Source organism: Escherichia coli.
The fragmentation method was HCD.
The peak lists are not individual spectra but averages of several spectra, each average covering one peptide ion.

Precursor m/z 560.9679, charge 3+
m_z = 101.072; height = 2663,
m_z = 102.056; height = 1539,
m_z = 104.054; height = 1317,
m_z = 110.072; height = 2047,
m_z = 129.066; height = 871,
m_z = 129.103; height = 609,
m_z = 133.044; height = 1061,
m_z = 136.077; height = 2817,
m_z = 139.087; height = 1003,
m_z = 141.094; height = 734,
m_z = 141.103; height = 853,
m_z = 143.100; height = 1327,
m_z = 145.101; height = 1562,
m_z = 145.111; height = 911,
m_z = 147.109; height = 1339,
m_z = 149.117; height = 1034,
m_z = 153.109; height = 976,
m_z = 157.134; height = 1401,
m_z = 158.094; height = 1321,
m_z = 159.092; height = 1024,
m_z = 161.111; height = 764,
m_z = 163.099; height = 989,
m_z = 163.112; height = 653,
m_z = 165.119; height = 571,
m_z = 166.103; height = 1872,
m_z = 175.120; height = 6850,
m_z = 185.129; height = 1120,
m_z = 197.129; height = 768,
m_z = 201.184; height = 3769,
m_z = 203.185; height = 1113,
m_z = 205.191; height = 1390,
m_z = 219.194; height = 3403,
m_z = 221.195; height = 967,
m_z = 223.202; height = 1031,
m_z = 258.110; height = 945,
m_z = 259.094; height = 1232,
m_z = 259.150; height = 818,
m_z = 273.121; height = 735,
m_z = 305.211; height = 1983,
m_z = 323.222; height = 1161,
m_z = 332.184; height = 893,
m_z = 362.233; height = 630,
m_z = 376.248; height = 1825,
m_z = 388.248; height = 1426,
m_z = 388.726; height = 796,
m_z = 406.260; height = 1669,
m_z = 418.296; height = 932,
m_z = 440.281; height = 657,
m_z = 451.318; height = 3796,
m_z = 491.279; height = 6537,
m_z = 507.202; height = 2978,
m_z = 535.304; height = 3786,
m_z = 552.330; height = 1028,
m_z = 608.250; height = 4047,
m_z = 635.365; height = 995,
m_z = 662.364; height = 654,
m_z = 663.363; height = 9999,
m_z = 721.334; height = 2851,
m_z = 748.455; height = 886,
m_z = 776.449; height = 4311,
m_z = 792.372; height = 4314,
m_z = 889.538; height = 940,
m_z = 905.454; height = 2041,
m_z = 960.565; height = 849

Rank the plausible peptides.
[iTRAQ8plex]-TEQILALTGC[Carbamidomethyl]DR - 99%

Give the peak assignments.
b3+ 663.36
y1+ 175.12
y7+ 792.37
b4+ 776.45
y5+ 608.25
b2+ 535.30
y4+ 507.20
y6+ 721.33
immonium Q 101.07
y8+ 905.45
whole tag 305.21
b1+ 406.26
immonium E 102.06
int LA-CO 157.13
y1-NH3+ 158.09
int LA 185.13
immonium C(cam) 133.04
a3+ 635.37
int EQ 258.11
b5+ 889.54
a4+ 748.46
b6+ 960.57
y2-NH3+ 273.12